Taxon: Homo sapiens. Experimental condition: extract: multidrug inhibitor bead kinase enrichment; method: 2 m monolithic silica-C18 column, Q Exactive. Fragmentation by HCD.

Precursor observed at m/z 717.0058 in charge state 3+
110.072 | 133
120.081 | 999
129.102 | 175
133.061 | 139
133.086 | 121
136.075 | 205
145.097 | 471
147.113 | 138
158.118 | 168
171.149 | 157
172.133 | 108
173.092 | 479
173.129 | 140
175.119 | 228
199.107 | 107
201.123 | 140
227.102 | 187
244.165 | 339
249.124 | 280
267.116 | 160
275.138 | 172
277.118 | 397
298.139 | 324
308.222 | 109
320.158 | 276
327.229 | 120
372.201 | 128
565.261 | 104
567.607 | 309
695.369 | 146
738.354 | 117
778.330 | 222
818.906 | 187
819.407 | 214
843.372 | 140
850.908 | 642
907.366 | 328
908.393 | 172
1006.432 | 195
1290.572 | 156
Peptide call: TAFEPEALGNLVEGM[Oxidation]DFHR
How sure: highly likely, 90%
Alternatives: nothing close
Mods: oxidation on M15
Elemental formula: C94H141N25O31S
Theoretical neutral mass: 2147.9946 Da
Error: +0.4 ppm
From protein: Calcium/calmodulin-dependent protein kinase type II subunit delta (CAMK2D, Q13557)
Protein positions: 378-396
Protein's organism: Homo sapiens
Precursor neutral mass: 2147.996 Da
Stretches of unproven order: T1-A2, P5-L8, G9-L11, G14-H18
Matched peaks:
110.072 | 133 <imm. H>
120.081 | 999 <imm. F>
129.102 | 175 <?>
133.061 | 139 <?>
133.086 | 121 <?>
136.075 | 205 <?>
145.097 | 471 <a2>
147.113 | 138 <?>
158.118 | 168 <?>
171.149 | 157 <?>
172.133 | 108 <?>
173.092 | 479 <b2>
173.129 | 140 <?>
175.119 | 228 <y1>
199.107 | 107 <int. EP-CO>
201.123 | 140 <?>
227.102 | 187 <int. EP>
244.165 | 339 <?>
249.124 | 280 <int. FE-CO>
267.116 | 160 <?>
275.138 | 172 <?>
277.118 | 397 <int. FE>
298.139 | 324 <int. PEA>
308.222 | 109 <?>
320.158 | 276 <b3>
327.229 | 120 <?>
372.201 | 128 <?>
565.261 | 104 <?>
567.607 | 309 <?>
695.369 | 146 <?>
738.354 | 117 <?>
778.330 | 222 <y6>
818.906 | 187 <y15-CH4SO^2>
819.407 | 214 <y15-CH4SO^2 iso1>
843.372 | 140 <y7-CH4SO>
850.908 | 642 <y15^2>
907.366 | 328 <y7>
908.393 | 172 <?>
1006.432 | 195 <y8>
1290.572 | 156 <y11>